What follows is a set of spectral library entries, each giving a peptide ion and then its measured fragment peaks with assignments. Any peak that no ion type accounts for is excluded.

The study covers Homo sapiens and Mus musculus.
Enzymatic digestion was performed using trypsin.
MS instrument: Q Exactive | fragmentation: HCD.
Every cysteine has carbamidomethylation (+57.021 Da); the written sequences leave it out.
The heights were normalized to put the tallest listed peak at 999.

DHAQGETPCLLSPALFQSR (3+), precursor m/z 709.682
	101.071 304 Q immonium
	110.071 65 H immonium
	120.081 143 F immonium
	133.044 54 C(cam) immonium
	175.119 250 y1
	253.093 147 b2
	256.129 62 int. SPA
	262.150 51 y2
	324.131 85 b3
	371.175 73 int. PCL
	389.220 225 int. LFQ
	409.730 293 y7 2+
	452.189 111 b4
	453.251 53 y8 2+
	498.697 72 b9 2+
	537.278 218 y4
	555.239 44 b10 2+
	638.253 151 b6
	650.363 189 y5
	739.301 437 b7
	818.453 999 y7
	996.384 265 b9
	1109.468 205 b10
	1131.643 58 y10
Probability correct: 0.99

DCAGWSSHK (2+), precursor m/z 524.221
	110.071 788 H immonium
	129.102 546 y1-H2O
	130.086 345 y1-NH3
	133.044 173 C(cam) immonium
	147.113 736 y1
	159.092 118 W immonium
	248.070 404 a2
	266.162 266 y2-H2O
	276.065 915 b2
	284.172 461 y2
	289.096 111 int. CAG
	347.103 133 b3
	371.204 223 y3
	386.690 74 y7 2+
	404.124 114 b4
	440.230 85 y4-H2O
	458.238 410 y4
	466.709 147 y8 2+
	498.214 102 int. WSSH
	644.312 237 y5
	683.324 100 y6-H2O
	701.337 900 y6
	754.363 129 y7-H2O
	772.374 999 y7
Probability correct: 0.99

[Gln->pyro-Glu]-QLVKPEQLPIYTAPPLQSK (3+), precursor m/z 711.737
	101.071 25 Q immonium
	102.055 57 E immonium
	129.102 474 y1-H2O
	130.086 145 y1-NH3
	136.076 696 Y immonium
	147.113 229 y1
	169.097 27 int. AP
	183.149 270 int. LP-CO
	211.144 158 int. LP
	228.171 51 int. VK
	234.145 38 y2
	237.123 52 int. YT-CO
	247.108 136 int. YT-H2O
	265.119 57 int. YT
	308.196 33 int. PPL
	324.192 26 b3
	335.200 218 y6 2+
	339.203 40 int. QLP
	344.193 25 y3-H2O
	345.175 31 y3-NH3
	355.160 84 int. PEQ
	362.203 54 y3
	374.207 32 int. PIY
	403.724 51 b7 2+
	436.255 79 int. PPLQ
	460.267 78 b8 2+
	468.247 91 int. PEQL
	483.260 33 int. KPEQ
	508.793 65 b9 2+
	523.291 31 int. PPLQS
	572.340 156 y5
	651.385 61 y6-H2O
	669.393 999 y6
	678.384 69 b6
	740.431 145 y7
	789.419 46 b7-NH3
	806.443 163 b7
	841.478 134 y8
	891.531 40 a8
	901.513 28 b8-H2O
	902.502 48 b8-NH3
	919.525 333 b8
	986.528 30 y9-H2O
	1004.542 106 y9
	1129.665 175 b10
Probability correct: 0.99

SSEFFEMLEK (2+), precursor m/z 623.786
	102.055 915 E immonium
	104.053 70 M immonium
	120.081 925 F immonium
	129.102 999 y1-H2O
	130.086 296 y1-NH3
	147.077 756 a2
	147.113 486 y1
	157.061 705 b2-H2O
	175.071 628 b2
	189.088 160 int. SE-CO
	199.071 262 int. SE-H2O
	215.139 131 int. LE-CO
	217.082 203 int. SE
	243.133 185 int. LE
	245.133 89 int. ML
	249.124 259 int. EF-CO
	258.145 445 y2-H2O
	259.108 65 int. EF-H2O
	261.090 130 int. EM
	267.148 131 int. FF-CO
	276.156 432 y2
	277.119 538 int. EF
	286.103 957 b3-H2O
	295.143 139 int. FF
	304.114 377 b3
	364.152 77 int. SEF
	374.175 99 int. EML
	389.240 526 y3
	398.702 71 y6 2+
	408.158 294 int. FEM
	423.190 55 a4
	424.187 263 int. EFF
	433.171 56 b4-H2O
	451.185 49 b4
	520.280 569 y4
	553.231 74 int. EFFE
	555.227 98 int. FFEM
	631.317 112 y5-H2O
	649.323 544 y5
	796.390 857 y6
	943.462 678 y7
	1054.493 95 y8-H2O
	1072.505 224 y8
Probability correct: 0.99

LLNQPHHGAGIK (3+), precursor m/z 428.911
	101.071 170 Q immonium
	110.071 477 H immonium
	129.102 661 y1-H2O
	130.086 525 y1-NH3
	147.113 999 y1
	199.180 481 a2
	227.177 88 b2
	360.201 97 y7 2+
	408.728 177 y8 2+
	445.280 96 y5
	464.245 134 y9-NH3 2+
	529.778 92 y10 2+
	582.335 223 y6
	816.447 312 y8
Probability correct: 0.99

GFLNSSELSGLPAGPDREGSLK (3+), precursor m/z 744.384
	102.055 66 E immonium
	120.081 518 F immonium
	129.103 191 y1-H2O
	130.086 142 y1-NH3
	143.118 97 int. GL-CO
	147.113 365 y1
	171.113 87 int. GL
	173.128 70 int. LS-CO
	177.102 796 a2
	183.113 204 int. LS-H2O
	200.139 104 int. LN-CO
	201.123 846 int. LS
	202.082 142 int. NS
	205.097 664 b2
	217.082 94 int. SE
	228.134 293 int. LN
	258.145 90 y5-H2O 2+
	260.197 154 y2
	315.167 85 int. LNS
	318.182 204 b3
	404.251 82 y4
	479.752 66 y9 2+
	563.796 753 y11 2+
	620.333 76 y12 2+
	648.848 187 y13 2+
	689.393 64 y6
	692.367 454 y14 2+
	748.909 329 y15 2+
	813.426 221 y16 2+
	856.945 313 y17 2+
	891.457 70 y18-H2O 2+
	900.460 409 y18 2+
	948.973 197 y19-NH3 2+
	957.486 422 y19 2+
	1014.026 221 y20 2+
	1109.555 68 y11-NH3
	1126.585 999 y11
	1296.691 89 y13
	1297.687 97 y13 M+1
	1383.709 91 y14
Probability correct: 0.99